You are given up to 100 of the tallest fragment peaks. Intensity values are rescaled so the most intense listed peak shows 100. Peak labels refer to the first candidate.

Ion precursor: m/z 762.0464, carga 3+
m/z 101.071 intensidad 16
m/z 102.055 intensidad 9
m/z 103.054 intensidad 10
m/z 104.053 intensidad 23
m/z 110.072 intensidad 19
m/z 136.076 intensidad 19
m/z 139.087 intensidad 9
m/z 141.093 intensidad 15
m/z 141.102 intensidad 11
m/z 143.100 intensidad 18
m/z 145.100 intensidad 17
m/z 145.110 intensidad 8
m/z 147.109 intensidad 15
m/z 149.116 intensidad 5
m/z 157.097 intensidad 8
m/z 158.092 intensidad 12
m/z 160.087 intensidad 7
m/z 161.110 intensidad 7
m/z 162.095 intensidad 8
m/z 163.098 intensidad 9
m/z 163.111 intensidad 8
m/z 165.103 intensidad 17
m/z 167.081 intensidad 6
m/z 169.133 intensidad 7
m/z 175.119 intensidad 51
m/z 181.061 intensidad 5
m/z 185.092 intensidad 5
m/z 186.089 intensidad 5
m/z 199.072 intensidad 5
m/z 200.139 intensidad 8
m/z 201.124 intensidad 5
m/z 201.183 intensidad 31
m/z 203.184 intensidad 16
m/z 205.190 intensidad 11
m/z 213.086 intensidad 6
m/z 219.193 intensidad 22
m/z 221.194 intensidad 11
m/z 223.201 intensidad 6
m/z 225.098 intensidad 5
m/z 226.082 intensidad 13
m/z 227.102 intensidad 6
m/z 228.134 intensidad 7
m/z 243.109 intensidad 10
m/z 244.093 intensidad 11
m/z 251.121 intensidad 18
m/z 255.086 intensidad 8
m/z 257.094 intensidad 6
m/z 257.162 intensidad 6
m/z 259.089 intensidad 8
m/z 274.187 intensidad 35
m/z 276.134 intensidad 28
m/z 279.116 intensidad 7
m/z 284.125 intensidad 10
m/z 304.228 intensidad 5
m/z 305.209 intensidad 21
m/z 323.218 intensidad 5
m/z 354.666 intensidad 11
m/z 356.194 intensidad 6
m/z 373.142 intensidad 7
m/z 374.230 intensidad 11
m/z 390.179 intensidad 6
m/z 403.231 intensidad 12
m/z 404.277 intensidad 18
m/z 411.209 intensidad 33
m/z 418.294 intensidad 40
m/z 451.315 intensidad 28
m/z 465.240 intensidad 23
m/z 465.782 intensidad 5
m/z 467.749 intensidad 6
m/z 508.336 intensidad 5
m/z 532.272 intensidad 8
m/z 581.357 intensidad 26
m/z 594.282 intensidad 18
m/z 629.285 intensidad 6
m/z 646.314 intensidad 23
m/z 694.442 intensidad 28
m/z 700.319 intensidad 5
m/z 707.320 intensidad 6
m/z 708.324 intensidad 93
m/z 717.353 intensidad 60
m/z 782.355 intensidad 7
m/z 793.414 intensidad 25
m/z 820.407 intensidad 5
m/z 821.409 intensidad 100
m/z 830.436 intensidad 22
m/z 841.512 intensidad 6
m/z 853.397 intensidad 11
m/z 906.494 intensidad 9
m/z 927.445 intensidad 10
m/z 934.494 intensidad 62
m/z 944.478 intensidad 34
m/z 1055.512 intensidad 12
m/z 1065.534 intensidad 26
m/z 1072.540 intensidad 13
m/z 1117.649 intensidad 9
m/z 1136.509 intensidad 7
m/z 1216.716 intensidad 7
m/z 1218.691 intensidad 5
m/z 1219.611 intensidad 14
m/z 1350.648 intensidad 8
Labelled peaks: y1+ +R 175.12 | y2+ +V 274.19 | y3+ +E 403.23 | y4+ +E 532.27 | y5+ +N 646.31 | y6+ +A 717.35 | y7+ +L 830.44 | y8+ +N 944.48 | y9+ +Q 1072.54 | y10+ +F 1219.61 | y11+ +M 1350.65 | b1+ +(itraq8)-C(cam) 465.24 | b2+ +E 594.28 | b3+ +N 708.32 | b4+ +L 821.41 | b5+ +I 934.49 | b6+ +M 1065.53 | y1-NH3+ 158.09 | y2-NH3+ 257.16 | y5-NH3+ 629.29 | y6-NH3+ 700.32 | y8-NH3+ 927.45 | y9-NH3+ 1055.51 | a4+ 793.41 | int. AN 186.09 | int. NL-CO 200.14 | int. EN-H2O 226.08 | int. NL 228.13 | int. QN 243.11 | int. EN 244.09 | int. MF-CO 251.12 | int. FQ 276.13 | int. MF 279.12 | int. QNL 356.19 | int. FQN 390.18 | immonium Q 101.07 | immonium E 102.06 | immonium M 104.05
Candidates:
  (itraq8)-C(cam)ENLIMFQNLANEEVR (0.99)
Mods: an iTRAQ 8-plex tag on the N-terminus and carbamidomethylation on C1 | Molecular formula: C90[13C]7H158N27[15N]O31S2 | Calculated mass: 2283.1294 Da | Mass error: -5.3 ppm | Intensity explained: 54% | Bond coverage: 15 of 15 | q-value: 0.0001 | Neutral mass: 2283.117 Da | Residues whose order the peaks leave open: none

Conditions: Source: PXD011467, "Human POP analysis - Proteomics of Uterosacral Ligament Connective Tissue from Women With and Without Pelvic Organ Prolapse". Species of origin: Homo sapiens. Sample conditions: material: uterosacral ligament connective tissue. Digestion protease: trypsin. Data were collected on Q Exactive.